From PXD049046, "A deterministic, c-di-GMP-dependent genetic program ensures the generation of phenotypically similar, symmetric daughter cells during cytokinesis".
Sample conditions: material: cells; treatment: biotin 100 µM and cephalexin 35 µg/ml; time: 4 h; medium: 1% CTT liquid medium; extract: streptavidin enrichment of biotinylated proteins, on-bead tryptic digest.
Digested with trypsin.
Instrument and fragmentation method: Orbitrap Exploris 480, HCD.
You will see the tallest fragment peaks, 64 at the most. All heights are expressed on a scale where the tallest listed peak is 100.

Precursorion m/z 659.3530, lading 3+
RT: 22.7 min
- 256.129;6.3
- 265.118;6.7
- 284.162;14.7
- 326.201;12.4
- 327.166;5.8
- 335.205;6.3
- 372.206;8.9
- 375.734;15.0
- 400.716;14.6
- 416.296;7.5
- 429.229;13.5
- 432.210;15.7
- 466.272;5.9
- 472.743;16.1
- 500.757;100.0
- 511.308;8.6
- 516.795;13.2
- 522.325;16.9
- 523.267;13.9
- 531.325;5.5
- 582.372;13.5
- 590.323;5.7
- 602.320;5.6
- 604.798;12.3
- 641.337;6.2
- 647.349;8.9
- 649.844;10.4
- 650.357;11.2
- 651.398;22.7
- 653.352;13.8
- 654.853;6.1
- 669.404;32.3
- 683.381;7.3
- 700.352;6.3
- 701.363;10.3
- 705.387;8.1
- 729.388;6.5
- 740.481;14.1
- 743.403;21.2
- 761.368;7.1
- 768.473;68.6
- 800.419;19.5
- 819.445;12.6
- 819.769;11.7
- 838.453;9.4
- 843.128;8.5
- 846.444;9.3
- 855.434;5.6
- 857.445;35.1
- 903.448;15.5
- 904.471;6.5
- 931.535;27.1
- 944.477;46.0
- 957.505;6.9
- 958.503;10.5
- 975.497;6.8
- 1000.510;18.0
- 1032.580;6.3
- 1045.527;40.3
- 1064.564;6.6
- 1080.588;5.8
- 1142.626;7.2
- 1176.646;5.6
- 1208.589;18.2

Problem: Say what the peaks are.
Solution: 265.118 is int(YT); 326.201 is b_7-H2O 2+; 335.205 is b_7 2+; 372.206 is y_6 2+; 375.734 is b_8-H2O 2+; 400.716 is y_7 2+; 416.296 is y_3; 429.229 is y_8 2+; 466.272 is b_9 2+; 472.743 is y_9 2+; 516.795 is b_10 2+; 523.267 is y_10 2+; 531.325 is y_4; 582.372 is b_6; 604.798 is y_11 2+; 651.398 is b_7-H2O; 653.352 is prec-H2O 3+; 669.404 is b_7; 740.481 is a_8; 743.403 is y_6; 768.473 is b_8; 800.419 is y_7; 857.445 is y_8; 931.535 is b_9; 944.477 is y_9; 1032.580 is b_10; 1045.527 is y_10; 1176.646 is b_12; 1208.589 is y_11

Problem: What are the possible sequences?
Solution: RGLALASVYTSGGPDDLKR [90%]

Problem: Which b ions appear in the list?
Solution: b6, b7, b8, b9, b10 and b12.

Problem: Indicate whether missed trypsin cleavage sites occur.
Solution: The count is 2, after R1 and K18.

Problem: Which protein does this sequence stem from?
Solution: Tryptophan 2,3-dioxygenase (Q4VPT1), residues 165 to 183.